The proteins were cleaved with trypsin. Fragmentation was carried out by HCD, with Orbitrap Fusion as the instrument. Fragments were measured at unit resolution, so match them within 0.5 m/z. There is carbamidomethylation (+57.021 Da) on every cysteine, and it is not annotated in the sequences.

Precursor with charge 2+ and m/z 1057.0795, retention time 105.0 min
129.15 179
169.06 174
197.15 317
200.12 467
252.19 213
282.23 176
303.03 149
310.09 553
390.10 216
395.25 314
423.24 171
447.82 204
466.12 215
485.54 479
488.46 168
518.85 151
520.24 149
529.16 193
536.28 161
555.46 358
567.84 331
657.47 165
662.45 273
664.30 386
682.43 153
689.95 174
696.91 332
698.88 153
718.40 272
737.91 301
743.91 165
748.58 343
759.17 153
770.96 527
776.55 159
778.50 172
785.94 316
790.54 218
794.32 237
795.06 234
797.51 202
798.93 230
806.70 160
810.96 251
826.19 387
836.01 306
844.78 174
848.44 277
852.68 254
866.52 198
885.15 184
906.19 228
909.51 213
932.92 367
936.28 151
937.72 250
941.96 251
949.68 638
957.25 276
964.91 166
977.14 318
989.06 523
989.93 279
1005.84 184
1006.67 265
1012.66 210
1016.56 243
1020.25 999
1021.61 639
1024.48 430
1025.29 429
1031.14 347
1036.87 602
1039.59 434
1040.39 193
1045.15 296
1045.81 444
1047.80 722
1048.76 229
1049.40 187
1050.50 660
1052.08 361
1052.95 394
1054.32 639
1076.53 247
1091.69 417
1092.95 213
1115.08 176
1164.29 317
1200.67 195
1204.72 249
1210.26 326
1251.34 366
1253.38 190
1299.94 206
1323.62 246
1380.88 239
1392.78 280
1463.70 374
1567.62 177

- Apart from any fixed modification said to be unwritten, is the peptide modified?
  None to report.

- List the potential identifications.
  NIPVLLAGMLAAPNLGTEYR (secure, 99%)

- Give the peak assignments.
  1047.80 precursor-H2O++ | 949.68 y8 | 200.12 a2 | 1091.69 y10 | 1463.70 y14 | 696.91 y13++ | 1392.78 y13 | 852.68 y7 | 1204.72 y11 | 909.51 b9 | 778.50 b8 | 520.24 b5-NH3

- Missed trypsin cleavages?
  No, none.

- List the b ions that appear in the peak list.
  b8 and b9.